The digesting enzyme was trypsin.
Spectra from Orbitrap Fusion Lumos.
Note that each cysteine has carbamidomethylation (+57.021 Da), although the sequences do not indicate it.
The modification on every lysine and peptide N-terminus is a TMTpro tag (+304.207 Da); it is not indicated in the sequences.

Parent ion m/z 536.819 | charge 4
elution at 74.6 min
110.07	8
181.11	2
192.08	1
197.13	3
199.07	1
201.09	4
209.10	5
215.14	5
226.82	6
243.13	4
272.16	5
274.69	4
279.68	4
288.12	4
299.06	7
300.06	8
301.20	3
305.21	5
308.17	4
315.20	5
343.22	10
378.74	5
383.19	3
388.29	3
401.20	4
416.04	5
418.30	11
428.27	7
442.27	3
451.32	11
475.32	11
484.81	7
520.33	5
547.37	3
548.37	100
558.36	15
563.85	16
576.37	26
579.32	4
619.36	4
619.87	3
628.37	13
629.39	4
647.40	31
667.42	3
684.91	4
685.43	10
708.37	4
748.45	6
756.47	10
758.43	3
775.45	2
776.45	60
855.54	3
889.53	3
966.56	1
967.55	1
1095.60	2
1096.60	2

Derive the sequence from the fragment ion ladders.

With m/z 536.819 and charge 4+, the precursor has a neutral mass of 2143.247 Da.

Beginning at water plus a proton (19.018), read the y ions from the C-terminus:
y1 451.32: +432.30 = K(+304.21)
y2 548.37: +97.05 = P
y3 685.43: +137.06 = H
y4 756.47: +71.04 = A
y5 855.54: +99.07 = V
Intact peptide (MH+) less the final y ion: 1288.71 = unidentified residues

We read the b series from the N-terminus, starting from a proton (1.007):
b1 418.30: +417.29 = L/I with the terminal +304.21
b2 475.32: +57.02 = G
b3 576.37: +101.05 = T
b4 647.40: +71.03 = A
b5 776.45: +129.05 = E
b6 889.53: +113.08 = L/I

Given the precursor mass, the b ion at 889.53 and the y ion at 855.54 break bonds that are 400.19 apart: unidentified residues

Reading, N- to C-terminus: LGTAEL(400.19 Da)VAHPK (unresolved stretches are given as masses). L is written for L/I.

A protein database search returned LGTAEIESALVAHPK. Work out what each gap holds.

The gap of 400.19 is ESAL, calculated 400.196.
Whole peptide: calculated 2143.250 Da, measured 2143.247.

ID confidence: near certain
Marked peaks: 110.07: Imm-H; 181.11: int(AH-CO); 201.09: int(AE); 209.10: int(AH); 215.14: int(EI-CO); 243.13: int(EI); 272.16: int(SAL); 274.69: y2++; 288.12: int(ESA); 305.21: tag ion; 308.17: int(VAH); 343.22: y3++; 378.74: y4++; 401.20: int(IESA); 418.30: b1; 428.27: y5++; 451.32: y1; 475.32: b2; 484.81: y6++; 520.33: y7++; 548.37: y2; 558.36: b3-H2O; 563.85: y8++; 576.37: b3; 628.37: y9++; 629.39: b4-H2O; 647.40: b4; 667.42: y3-H2O; 684.91: y10++; 685.43: y3; 748.45: a5; 756.47: y4; 758.43: b5-H2O; 776.45: b5; 855.54: y5; 889.53: b6